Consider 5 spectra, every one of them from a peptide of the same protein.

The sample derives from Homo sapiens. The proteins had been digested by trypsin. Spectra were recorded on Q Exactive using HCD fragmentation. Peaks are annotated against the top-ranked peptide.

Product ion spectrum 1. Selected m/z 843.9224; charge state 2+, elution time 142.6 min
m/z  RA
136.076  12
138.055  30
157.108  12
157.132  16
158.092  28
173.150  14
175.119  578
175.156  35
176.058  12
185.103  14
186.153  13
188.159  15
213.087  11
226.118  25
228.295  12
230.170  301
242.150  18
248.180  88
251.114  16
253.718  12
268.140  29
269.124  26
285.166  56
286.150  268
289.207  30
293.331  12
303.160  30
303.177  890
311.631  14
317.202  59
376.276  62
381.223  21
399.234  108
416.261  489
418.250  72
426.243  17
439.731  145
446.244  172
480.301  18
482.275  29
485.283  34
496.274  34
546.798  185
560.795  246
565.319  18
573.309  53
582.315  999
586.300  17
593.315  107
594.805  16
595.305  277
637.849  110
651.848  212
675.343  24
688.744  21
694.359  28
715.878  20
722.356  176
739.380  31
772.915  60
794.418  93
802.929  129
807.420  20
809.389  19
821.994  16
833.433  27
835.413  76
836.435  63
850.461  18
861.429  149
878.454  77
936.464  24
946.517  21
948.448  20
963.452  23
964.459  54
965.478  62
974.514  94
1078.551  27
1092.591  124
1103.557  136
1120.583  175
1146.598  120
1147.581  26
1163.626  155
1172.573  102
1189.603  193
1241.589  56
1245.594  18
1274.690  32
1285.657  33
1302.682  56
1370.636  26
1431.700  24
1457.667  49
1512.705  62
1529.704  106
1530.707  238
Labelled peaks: 303.177 y2, 175.119 y1, 416.261 y3, 230.170 whole tag, 286.150 y2-NH3, 560.795 b7++, 722.356 b4, 1120.583 b7, 446.244 b2, 861.429 b5-NH3, 439.731 b5++, 1103.557 b7-NH3, 1092.591 a7, 399.234 y3-NH3, 593.315 b3, 974.514 b6-NH3, 878.454 b5, 835.413 precursor-NH3++, 418.250 a2, 965.478 y7, 317.202 b1, 285.166 y2-H2O, 1241.589 y9, 496.274 b6++, 289.207 a1, 158.092 y1-NH3, 694.359 a4, 1370.636 y10, 948.448 y7-NH3, 809.389 y6, 242.150 int LQ, 565.319 a3, 850.461 a5, 157.108 y1-H2O
Shortlist:
1. [+229.1629]-SEFERLEC[+47.9847]LQR | 90%

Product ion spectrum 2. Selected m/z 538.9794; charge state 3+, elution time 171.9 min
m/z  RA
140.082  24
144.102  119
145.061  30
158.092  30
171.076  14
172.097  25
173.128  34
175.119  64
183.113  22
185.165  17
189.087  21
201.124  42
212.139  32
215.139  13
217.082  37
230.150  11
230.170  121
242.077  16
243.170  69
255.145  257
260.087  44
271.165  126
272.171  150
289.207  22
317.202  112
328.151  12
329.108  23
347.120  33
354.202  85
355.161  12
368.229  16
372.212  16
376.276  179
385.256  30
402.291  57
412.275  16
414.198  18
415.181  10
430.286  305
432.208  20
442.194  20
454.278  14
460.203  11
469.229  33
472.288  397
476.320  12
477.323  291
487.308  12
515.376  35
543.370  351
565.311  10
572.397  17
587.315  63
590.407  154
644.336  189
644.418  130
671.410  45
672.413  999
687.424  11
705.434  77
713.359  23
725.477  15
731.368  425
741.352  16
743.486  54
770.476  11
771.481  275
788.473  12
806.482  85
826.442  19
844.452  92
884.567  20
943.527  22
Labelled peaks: 672.413 b4, 731.368 y7, 472.288 y4, 543.370 b3, 430.286 b2, 771.481 b5, 255.145 y2-NH3, 644.336 y6, 272.171 y2, 644.418 a4, 230.170 whole tag, 317.202 b1, 844.452 y8, 175.119 y1, 587.315 y5, 402.291 a2, 743.486 a5, 260.087 int SGD, 201.124 int LS, 515.376 a3, 173.128 int LS-CO, 347.120 int SGDS, 145.061 int SG, 158.092 y1-NH3, 385.256 y3, 713.359 y7-H2O, 183.113 int LS-H2O, 943.527 y9, 289.207 a1, 884.567 b6, 826.442 y8-H2O, 242.077 int SGD-H2O, 412.275 b2-H2O, 368.229 y3-NH3, 454.278 y4-H2O
Shortlist:
1. [+229.1629]-SLLEVLSGDSLPR | 99%

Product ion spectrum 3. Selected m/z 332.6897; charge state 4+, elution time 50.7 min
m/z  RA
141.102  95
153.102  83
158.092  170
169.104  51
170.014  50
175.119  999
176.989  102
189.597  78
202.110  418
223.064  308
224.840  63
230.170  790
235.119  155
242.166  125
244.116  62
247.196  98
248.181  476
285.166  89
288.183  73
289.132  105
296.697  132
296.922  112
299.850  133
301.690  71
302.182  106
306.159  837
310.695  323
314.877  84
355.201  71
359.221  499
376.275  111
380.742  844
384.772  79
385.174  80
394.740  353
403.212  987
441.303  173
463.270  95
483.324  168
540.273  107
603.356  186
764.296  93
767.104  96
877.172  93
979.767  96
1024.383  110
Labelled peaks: 175.119 y1, 403.212 y3, 306.159 y2, 230.170 whole tag, 359.221 b4++, 202.110 y3++, 394.740 b5++, 310.695 b3++, 603.356 b3-NH3, 158.092 y1-NH3, 483.324 b2, 235.119 int HP, 242.166 b2++, 540.273 y4, 302.182 b3-NH3++, 289.132 y2-NH3, 463.270 b6++, 301.690 b3-H2O++
Shortlist:
1. [+229.1629]-PRHPAHPMR | 99%

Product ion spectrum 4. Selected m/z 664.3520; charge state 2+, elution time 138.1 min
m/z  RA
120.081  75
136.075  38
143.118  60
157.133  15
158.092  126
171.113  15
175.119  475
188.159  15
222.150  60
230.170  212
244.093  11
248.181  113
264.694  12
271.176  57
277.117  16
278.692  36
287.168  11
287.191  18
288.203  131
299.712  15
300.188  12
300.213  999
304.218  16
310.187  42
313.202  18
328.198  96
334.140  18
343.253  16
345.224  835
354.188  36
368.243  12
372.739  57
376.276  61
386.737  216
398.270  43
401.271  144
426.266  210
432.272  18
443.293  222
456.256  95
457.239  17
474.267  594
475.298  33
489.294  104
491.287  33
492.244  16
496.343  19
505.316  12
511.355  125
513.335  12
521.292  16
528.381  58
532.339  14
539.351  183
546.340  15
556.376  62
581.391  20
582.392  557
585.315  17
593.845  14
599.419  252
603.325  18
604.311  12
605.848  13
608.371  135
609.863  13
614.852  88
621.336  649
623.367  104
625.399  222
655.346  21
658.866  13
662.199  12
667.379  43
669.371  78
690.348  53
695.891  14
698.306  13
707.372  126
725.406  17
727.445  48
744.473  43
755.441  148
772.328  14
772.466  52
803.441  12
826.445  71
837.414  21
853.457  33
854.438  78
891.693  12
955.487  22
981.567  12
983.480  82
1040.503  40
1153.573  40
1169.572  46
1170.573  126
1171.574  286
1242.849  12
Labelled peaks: 345.224 y3, 621.336 y5, 474.267 y4, 175.119 y1, 443.293 b2, 230.170 whole tag, 426.266 b2-NH3, 539.351 b3-NH3, 288.203 y2, 707.372 b4, 158.092 y1-NH3, 328.198 y3-NH3, 456.256 y4-H2O, 983.480 b6, 854.438 b5, 120.081 Imm-F, 826.445 a5, 556.376 b3, 143.118 int GL-CO, 528.381 a3, 271.176 y2-NH3, 690.348 b4-NH3, 1040.503 b7, 354.188 b4++, 955.487 a6, 837.414 b5-NH3, 655.346 precursor-H2O++, 603.325 y5-H2O, 287.191 b1, 334.140 int FEG, 457.239 y4-NH3, 277.117 int FE, 492.244 b6++, 171.113 int GL, 772.328 y6, 604.311 y5-NH3
Shortlist:
1. [+229.1629]-GRLC[+47.9847]FEGLR | 90%

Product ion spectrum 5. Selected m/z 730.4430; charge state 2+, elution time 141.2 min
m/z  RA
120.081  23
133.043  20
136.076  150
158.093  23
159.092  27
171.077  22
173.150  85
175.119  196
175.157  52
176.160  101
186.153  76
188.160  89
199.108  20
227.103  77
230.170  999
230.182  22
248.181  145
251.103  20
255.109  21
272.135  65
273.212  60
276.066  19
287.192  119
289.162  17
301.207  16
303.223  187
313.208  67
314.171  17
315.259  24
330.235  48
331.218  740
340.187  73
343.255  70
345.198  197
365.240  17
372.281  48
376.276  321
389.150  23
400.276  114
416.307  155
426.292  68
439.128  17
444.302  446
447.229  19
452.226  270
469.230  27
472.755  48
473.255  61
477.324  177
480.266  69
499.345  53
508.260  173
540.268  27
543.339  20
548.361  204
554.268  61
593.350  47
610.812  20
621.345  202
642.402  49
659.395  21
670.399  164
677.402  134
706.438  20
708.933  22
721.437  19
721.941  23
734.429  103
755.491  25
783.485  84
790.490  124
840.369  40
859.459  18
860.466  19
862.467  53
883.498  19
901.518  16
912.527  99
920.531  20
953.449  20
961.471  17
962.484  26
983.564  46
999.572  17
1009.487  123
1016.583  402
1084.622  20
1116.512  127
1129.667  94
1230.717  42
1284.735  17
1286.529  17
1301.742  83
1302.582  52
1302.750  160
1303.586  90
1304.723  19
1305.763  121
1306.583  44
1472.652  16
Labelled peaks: 230.170 whole tag, 331.218 b1, 444.302 b2, 1016.583 y7, 376.276 y1, 548.361 y3, 303.223 a1, 477.324 y2, 670.399 b4, 416.307 a2, 677.402 y4, 790.490 y5, 912.527 b6, 1129.667 y8, 783.485 b5, 340.187 int LPE, 426.292 b2-H2O, 642.402 a4, 983.564 b7, 469.230 int PELE, 540.268 int PELEA, 755.491 a5, 721.941 precursor-H2O++ M+1, 659.395 y4-H2O, 721.437 precursor-H2O++, 314.171 int LEA, 901.518 y6-H2O
Shortlist:
1. [+229.1629]-TLPELEATK[+229.1629] | 99%

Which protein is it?
Plectin (PLEC, Q15149).